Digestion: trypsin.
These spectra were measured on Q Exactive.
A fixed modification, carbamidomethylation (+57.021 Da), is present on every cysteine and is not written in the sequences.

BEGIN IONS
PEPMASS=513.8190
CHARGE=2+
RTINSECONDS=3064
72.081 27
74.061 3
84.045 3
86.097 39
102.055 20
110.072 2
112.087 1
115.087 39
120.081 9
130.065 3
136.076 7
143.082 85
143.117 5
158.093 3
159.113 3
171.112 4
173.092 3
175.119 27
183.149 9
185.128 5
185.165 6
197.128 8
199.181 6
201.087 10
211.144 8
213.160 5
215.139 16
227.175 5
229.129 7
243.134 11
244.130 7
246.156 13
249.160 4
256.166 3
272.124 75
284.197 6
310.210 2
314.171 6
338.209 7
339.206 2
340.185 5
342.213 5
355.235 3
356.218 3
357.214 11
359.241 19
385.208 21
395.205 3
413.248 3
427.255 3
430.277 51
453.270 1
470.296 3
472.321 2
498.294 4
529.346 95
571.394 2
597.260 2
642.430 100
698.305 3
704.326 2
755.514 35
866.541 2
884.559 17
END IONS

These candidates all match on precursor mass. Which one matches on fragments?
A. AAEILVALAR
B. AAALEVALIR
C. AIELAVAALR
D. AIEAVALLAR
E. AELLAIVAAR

AAEILVALAR, listed as A. In terms of matched b and y ions, the counts are 12 for A, 5 for B, 8 for C, 8 for D and 7 for E.

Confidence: 0.99
Fragment assignments:
ion	m/z
imm(V)	72.08
imm(E-H2O)	84.05
imm(L/I)	86.10
imm(E)	102.06
imm(R-NH3)	112.09
a2	115.09
b2	143.08
internal VA-CO	143.12
y1-NH3	158.09
internal VA	171.11
internal AE-CO	173.09
y1	175.12
internal AL	185.13
internal LV-CO	185.17
internal IL-CO	199.18
internal AE	201.09
internal LV	213.16
internal EI-CO	215.14
internal IL	227.18
y2-NH3	229.13
internal EI	243.13
a3	244.13
y2	246.16
internal ALA	256.17
b3	272.12
internal LVA	284.20
internal AEI	314.17
internal EIL-H2O	338.21
y3-NH3	342.21
internal VALA	355.24
internal EIL	356.22
a4	357.21
y3	359.24
b4	385.21
y4-NH3	413.25
internal AEIL	427.26
y4	430.28
a5	470.30
b5	498.29
y5	529.35
y6	642.43
y7	755.51
y8-H2O	866.54
y8	884.56